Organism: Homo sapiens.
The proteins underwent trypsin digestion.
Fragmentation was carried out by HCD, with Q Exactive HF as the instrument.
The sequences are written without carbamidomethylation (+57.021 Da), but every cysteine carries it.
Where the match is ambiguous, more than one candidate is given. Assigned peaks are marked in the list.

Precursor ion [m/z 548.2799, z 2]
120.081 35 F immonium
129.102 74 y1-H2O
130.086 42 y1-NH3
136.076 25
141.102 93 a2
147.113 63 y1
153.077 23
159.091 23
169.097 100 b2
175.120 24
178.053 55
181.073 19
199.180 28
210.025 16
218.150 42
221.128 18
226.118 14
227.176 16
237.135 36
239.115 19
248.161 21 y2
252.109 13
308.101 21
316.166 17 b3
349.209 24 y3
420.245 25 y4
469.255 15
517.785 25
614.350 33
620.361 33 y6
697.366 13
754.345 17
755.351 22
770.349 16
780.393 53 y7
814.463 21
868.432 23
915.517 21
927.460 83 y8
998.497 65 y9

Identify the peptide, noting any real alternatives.
PAFCSLATTK
Probability correct: 99%